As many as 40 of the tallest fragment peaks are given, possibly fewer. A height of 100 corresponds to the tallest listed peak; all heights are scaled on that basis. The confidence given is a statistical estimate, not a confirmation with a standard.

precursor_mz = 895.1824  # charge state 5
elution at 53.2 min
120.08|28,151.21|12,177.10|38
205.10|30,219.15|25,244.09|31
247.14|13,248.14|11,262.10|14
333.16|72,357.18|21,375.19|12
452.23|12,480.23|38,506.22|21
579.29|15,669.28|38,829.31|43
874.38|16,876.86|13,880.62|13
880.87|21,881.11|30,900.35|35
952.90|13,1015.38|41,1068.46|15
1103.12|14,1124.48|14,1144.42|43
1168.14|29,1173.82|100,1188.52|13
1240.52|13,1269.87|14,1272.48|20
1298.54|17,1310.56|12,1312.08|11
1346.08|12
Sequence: GFQFVSSSLPDIC(+57.02)YRC(+57.02)GESGHLAKDC(+57.02)DLQEDAC(+57.02)YNC(+57.02)GR
Probability: 0.90
Monoisotopic mass: 4470.8821 Da; Explained intensity: 73%; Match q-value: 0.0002; Species: Homo sapiens; Observed mass: 4470.876 Da
Fragment ions:
y29^3	1173.82
b3	333.16
y9	1144.42
y6	829.31
y8	1015.38
y5	669.28
a2	177.10
b4	480.23
y7	900.35
internal-SSS-H2O	244.09
b2	205.10
imm. F	120.08
internal-FV-CO	219.15
internal-DLQ	357.18
y4	506.22
y10	1272.48
y33^3	1298.54
b5	579.29
y27^3	1103.12
internal-SSS	262.10
y31^3	1240.52
internal-FV	247.14
a4	452.23

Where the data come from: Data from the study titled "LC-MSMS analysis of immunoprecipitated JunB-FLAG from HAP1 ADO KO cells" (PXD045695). This one is from Homo sapiens. The sample: strain: HAP1; material: cells; genotype: ADO knockout, transfected with JUNB-FLAG plasmid; health: chronic myelogenous leukemia derived cell line; treatment: non-targeting control siRNA; dose: 25 nM siRNA; medium: IMDM; extract: JUNB-FLAG immunoprecipitation (Flag-Trap), Arg-C digest. Fragmentation by HCD; spectra measured on Orbitrap Eclipse.